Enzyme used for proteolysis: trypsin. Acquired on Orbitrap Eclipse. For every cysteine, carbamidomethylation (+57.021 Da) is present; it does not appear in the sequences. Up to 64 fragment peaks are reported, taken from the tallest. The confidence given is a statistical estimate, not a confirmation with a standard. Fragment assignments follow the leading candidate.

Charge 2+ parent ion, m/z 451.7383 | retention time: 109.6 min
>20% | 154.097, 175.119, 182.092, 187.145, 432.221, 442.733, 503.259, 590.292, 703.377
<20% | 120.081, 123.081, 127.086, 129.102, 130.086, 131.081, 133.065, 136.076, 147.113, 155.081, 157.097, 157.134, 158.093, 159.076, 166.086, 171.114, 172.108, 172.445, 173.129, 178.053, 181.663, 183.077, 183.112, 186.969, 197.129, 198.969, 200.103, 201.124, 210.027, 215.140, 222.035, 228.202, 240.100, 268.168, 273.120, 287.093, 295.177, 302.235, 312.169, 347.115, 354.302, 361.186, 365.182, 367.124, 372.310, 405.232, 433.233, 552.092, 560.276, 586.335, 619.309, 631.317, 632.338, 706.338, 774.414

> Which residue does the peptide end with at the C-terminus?
Arginine (R)

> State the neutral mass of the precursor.
901.462 Da. Working: subtract the proton mass 1.00728 from the m/z, then multiply by 2.

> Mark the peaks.
| m/z | ion |
|---|---|
| 175.119 | y1 |
| 361.186 | y3 |
| 432.221 | y4 |
| 503.259 | y5 |
| 590.292 | y6 |
| 703.377 | y7 |
| 774.414 | y8 |
| 200.103 | b2 |
| 158.093 | y1-NH3 |
| 273.120 | y2-NH3 |
| 182.092 | b2-H2O |
| 183.077 | b2-NH3 |
| 295.177 | b3-H2O |
| 172.108 | a2 |
| 442.733 | p-H2O²⁺ |
| 131.081 | SA-CO internal |
| 159.076 | SA internal |
| 173.129 | IS-CO internal |
| 183.112 | IS-H2O internal |
| 201.124 | IS internal |

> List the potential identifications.
1. QAISAAADR - firm

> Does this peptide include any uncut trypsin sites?
The peptide contains none.

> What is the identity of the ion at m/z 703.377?
At m/z 703.377 the ion is y7, which denotes the last 7 residues (ISAAADR), charge 1+.

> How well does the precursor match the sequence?
Expected m/z 451.7381; deviation +0.3 ppm.